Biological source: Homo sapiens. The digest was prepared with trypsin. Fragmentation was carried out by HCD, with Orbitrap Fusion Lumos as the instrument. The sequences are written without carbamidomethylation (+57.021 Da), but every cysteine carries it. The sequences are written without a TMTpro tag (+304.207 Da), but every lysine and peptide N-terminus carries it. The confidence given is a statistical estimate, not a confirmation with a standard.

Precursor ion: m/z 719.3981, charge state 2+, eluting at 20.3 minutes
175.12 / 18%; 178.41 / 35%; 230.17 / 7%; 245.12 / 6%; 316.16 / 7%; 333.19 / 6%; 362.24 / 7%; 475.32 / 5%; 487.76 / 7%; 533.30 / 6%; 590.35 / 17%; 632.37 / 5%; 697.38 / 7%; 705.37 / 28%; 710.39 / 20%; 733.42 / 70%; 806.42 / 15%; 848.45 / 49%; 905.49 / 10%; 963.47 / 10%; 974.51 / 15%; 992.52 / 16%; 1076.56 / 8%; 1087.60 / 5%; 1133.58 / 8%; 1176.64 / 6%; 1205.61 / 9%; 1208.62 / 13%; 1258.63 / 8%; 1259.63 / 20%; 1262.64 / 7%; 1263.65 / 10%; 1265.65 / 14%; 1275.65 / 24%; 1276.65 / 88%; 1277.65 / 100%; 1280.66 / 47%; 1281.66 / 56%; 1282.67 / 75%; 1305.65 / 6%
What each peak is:
y7 733.42
y8 848.45
b4 705.37
parent-18(2+) 710.39
y1 175.12
b3 590.35
b7 992.52
b5 806.42
b7-18 974.51
b6 905.49
y9 963.47
y10 1076.56
y3-17 316.16
b1 362.24
y5 533.30
y3 333.19
b9 1176.64
y2-17 245.12
b8-18 1087.60
y6 632.37
b2 475.32
Assignment: GLDDTVSIASR
Reliability: 99%
Theoretical neutral mass: 1436.7796 Da; Precursor mass error: +1.4 ppm; Matched intensity: 38%; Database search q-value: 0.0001; Protein: Msx2-interacting protein (SPEN, Q96T58); Protein positions: 90-100